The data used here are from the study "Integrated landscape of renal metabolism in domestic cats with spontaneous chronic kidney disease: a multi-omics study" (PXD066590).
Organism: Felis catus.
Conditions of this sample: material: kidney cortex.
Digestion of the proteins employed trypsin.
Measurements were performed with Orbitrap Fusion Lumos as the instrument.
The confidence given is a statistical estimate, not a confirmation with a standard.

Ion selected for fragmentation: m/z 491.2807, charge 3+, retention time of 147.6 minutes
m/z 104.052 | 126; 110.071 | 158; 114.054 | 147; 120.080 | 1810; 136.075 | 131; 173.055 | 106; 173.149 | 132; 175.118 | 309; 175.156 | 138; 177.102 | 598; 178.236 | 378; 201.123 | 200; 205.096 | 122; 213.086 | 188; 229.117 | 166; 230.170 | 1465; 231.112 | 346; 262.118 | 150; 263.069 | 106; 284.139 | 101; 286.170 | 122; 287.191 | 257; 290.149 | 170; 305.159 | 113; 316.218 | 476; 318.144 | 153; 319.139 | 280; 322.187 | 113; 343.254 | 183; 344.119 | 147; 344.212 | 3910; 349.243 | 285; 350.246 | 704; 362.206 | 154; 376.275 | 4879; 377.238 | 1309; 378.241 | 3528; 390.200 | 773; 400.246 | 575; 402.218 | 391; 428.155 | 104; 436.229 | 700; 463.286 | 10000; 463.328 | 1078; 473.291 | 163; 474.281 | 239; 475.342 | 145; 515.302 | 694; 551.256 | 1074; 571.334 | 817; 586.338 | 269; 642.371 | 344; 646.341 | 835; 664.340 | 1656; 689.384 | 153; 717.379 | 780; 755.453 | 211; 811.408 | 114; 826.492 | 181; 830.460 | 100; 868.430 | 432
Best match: (tmt)-GDIMAIAPWIR
Confidence: high
Close rivals: none close
Modified residues: a TMT 6/10/11-plex tag on the N-terminus
Molecular formula: C65[13C]4H111N16[15N]O16S
Monoisotopic mass: 1470.8220 Da
Precursor mass error: -1.2 ppm
Bonds covered: 9 of 10
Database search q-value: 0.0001
Taxon: Felis catus
Residues the ladder does not order: W9-I10
Peak labels: 230.170: intact tag, 646.341: b(4), 571.334: y(4), 717.379: b(5), 515.302: b(3), 402.218: b(2), 642.371: y(5), 175.118: y(1), 287.191: b(1), 474.281: y(3), 755.453: y(6), 826.492: y(7), 689.384: a(5), 104.052: M immonium, 286.170: y(4)²⁺, 830.460: b(6)